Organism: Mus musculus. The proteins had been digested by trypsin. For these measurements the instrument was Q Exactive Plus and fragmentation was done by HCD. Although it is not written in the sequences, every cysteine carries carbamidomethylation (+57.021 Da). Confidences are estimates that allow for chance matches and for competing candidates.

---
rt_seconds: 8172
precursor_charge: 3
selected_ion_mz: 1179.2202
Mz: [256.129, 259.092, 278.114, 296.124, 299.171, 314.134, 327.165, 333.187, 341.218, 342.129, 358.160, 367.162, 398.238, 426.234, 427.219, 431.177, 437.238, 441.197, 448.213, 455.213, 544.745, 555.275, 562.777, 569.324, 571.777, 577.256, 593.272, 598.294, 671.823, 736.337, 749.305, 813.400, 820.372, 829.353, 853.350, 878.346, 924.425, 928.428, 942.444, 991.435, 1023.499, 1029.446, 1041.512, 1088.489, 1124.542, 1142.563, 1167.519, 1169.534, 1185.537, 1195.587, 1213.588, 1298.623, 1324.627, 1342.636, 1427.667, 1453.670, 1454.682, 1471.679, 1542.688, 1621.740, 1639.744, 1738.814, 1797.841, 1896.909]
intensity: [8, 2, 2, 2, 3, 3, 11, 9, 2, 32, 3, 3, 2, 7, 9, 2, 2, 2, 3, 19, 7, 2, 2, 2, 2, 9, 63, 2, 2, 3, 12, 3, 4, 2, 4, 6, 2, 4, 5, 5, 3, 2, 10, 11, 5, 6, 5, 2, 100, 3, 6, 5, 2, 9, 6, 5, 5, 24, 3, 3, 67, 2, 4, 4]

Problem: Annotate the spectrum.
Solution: {"256.129": "int PSA", "259.092": "int EE", "296.124": "int EPS-H2O", "314.134": "int EPS", "327.165": "int PSAA", "333.187": "y3", "341.218": "b4", "342.129": "int PDE", "358.160": "int IDE", "426.234": "int PSAAV", "431.177": "int TAEE", "437.238": "int EIPP", "441.197": "int VPDE", "448.213": "y4", "455.213": "int PDEI", "544.745": "y10²⁺", "569.324": "b6", "577.256": "y5", "593.272": "y11²⁺", "749.305": "y7", "813.400": "b8", "820.372": "y15²⁺", "878.346": "y8", "924.425": "b9-H2O", "942.444": "b9", "991.435": "y9", "1023.499": "b10-H2O", "1041.512": "b10", "1088.489": "y10", "1124.542": "b11-H2O", "1142.563": "b11", "1167.519": "y11-H2O", "1185.537": "y11", "1195.587": "b12-H2O", "1213.588": "b12", "1298.623": "y12", "1324.627": "b13-H2O", "1342.636": "b13", "1427.667": "y13", "1453.670": "b14-H2O", "1454.682": "b14-H2O isotope", "1471.679": "b14", "1542.688": "y14", "1621.740": "y15-H2O", "1639.744": "y15", "1738.814": "y16", "1797.841": "b18", "1896.909": "b19"}

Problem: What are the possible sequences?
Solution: LGLGIDEDEVTAEEPSAAVPDEIPPLEGDEDASR, probability 0.99

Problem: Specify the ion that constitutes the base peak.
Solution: m/z 1185.537 is identified as y11, representing the last 11 residues (PPLEGDEDASR), charge 1+.

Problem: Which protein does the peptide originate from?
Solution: Heat shock protein HSP 90-beta (Hsp90ab1, P11499), residues 686 to 719.

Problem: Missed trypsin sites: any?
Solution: No missed cleavages.